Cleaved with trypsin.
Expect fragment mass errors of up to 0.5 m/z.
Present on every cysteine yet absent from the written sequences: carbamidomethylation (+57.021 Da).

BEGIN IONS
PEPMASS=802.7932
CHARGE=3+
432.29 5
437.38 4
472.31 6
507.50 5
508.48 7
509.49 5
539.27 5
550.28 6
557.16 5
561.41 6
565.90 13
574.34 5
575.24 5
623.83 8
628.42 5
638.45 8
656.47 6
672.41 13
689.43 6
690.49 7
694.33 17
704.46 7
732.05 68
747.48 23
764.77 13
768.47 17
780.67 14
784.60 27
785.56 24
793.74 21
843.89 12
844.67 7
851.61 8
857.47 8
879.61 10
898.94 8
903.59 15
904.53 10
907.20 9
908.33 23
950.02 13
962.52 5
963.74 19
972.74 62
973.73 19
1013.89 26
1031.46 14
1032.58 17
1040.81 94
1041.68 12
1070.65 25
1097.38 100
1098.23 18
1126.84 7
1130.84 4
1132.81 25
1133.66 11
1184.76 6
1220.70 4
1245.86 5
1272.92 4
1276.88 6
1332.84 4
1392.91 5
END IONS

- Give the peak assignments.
  638.45 (y5), 879.61 (y7), 1130.84 (y9), 565.90 (y9++), 1245.86 (y10), 843.89 (y14++), 908.33 (y15++), 972.74 (y16++), 1040.81 (y17++), 694.33 (y17+++), 1097.38 (y18++), 732.05 (y18+++), 1276.88 (b11), 1013.89 (b17++), 1126.84 (b19++), 963.74 (y16-H2O++), 574.34 (b5-H2O), 575.24 (b5-NH3), 903.59 (b8-NH3), 764.77 (b13++ or y19+++), 904.53 (b8-NH3 13C)

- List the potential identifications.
  NVIK[Label:13C(6)15N(2)]EQSLLQDDK[Label:13C(6)15N(2)]QIEQIIK[Label:13C(6)15N(2)]
Confidence in the match: almost certain, 99%

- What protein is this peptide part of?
  Uncharacterized protein SAV1409 (SAV1409, Q99U78), residues 179 to 198.

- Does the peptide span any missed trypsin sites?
  None present.